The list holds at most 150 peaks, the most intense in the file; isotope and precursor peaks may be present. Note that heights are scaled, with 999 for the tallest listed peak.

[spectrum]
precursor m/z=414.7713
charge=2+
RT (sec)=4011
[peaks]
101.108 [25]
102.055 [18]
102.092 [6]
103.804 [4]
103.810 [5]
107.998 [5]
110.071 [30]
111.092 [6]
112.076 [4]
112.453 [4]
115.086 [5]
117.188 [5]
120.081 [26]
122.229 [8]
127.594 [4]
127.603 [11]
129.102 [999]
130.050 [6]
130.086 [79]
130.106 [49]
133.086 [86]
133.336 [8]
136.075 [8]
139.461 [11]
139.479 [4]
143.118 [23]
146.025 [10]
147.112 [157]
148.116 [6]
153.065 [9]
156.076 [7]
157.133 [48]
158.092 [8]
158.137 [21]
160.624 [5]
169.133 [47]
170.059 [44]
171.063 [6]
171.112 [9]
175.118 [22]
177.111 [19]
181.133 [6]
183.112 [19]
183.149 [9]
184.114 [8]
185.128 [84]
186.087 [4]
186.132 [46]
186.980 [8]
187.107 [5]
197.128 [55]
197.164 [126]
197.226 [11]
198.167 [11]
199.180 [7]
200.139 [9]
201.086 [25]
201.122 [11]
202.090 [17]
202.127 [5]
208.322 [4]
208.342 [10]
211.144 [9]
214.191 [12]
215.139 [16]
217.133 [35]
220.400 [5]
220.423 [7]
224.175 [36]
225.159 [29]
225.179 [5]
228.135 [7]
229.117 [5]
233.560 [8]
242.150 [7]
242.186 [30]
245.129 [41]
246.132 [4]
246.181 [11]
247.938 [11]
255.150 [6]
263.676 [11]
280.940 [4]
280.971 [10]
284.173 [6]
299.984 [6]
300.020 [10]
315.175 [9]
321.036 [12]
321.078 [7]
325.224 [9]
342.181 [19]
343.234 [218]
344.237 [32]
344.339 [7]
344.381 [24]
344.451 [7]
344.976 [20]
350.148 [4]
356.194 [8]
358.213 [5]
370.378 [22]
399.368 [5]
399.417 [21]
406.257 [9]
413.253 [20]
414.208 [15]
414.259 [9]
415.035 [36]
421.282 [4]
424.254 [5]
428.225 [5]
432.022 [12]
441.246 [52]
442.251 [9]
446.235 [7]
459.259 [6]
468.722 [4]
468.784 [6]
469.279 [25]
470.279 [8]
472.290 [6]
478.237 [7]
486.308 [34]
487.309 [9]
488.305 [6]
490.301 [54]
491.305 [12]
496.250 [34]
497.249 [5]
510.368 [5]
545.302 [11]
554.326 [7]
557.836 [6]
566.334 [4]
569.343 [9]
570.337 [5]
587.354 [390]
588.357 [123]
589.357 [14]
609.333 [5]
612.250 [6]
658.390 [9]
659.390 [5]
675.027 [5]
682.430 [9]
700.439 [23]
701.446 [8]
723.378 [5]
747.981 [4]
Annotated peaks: 147.11 -> y1 | 246.18 -> y2 | 343.23 -> y3 | 490.30 -> y4 | 587.35 -> y5 | 700.44 -> y6 | 242.19 -> b2 | 486.31 -> b4 | 682.43 -> b6 | 129.10 -> y1-H2O | 130.09 -> y1-NH3 | 325.22 -> y3-H2O | 472.29 -> y4-H2O | 224.18 -> b2-H2O | 225.16 -> b2-NH3 | 469.28 -> b4-NH3 | 566.33 -> b5-NH3 | 101.11 -> a1 | 214.19 -> a2 | 406.26 -> precursor-NH3++ | 342.18 -> int(PFP) | 358.21 -> int(LPF) | 441.25 -> int(PFPV) | 120.08 -> imm. F | 130.11 -> y1-H2O iso1 | 148.12 -> y1 iso1 | 225.18 -> b2-H2O iso1 | 344.24 -> y3 iso1 | 442.25 -> int(PFPV) iso1 | 470.28 -> b4-NH3 iso1 | 487.31 -> b4 iso1 | 491.31 -> y4 iso1 | 588.36 -> y5 iso1 | 589.36 -> y5 iso2 | 701.45 -> y6 iso1
Ranked matches:
#1 KLPFPVK | secure
Elemental formula: C42H69N9O8 | Theoretical neutral mass: 827.5269 Da | Cleavages seen: 6 of 6 | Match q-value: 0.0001 | From protein: DNA polymerase (2, P03680) | Precursor neutral mass: 827.528 Da | Order not shown by the fragments: none

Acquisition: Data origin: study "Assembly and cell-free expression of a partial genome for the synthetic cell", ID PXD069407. Experimental condition: material: cell-free expression reaction (PURE system); time: 16 h at 37 °C; extract: tryptic digest. The proteins underwent trypsin digestion. Mass spectrometer: Q Exactive.